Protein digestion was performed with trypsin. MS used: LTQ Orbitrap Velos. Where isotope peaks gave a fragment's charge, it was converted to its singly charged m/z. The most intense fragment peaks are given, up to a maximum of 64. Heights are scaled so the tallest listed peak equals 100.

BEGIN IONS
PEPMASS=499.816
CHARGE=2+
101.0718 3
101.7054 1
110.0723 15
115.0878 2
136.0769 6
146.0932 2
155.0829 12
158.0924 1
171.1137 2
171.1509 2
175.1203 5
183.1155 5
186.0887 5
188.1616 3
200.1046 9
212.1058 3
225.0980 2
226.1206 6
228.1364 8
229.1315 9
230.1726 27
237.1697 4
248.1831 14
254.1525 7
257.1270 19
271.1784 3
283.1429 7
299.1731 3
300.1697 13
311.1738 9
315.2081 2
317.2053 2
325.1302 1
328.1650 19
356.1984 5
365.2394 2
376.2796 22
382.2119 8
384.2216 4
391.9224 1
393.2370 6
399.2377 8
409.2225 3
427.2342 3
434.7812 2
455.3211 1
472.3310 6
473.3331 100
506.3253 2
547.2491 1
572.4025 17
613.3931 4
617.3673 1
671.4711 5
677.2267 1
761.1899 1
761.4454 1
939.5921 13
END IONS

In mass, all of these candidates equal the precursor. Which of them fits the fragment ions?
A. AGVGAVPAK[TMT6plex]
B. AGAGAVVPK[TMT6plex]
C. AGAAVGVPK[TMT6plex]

The answer is B.

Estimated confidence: 0.90
Peak labels: 101.0718 = a2; 171.1137 = AV internal; 186.0887 = GAG internal; 200.1046 = b3; 228.1364 = GAV internal; 229.1315 = a4; 230.1726 = tag ion; 257.1270 = b4; 299.1731 = AGAV internal; 300.1697 = a5; 328.1650 = b5; 376.2796 = y1; 399.2377 = a6; 409.2225 = b6-H2O; 427.2342 = b6; 455.3211 = y2-H2O; 473.3331 = y2; 572.4025 = y3; 671.4711 = y4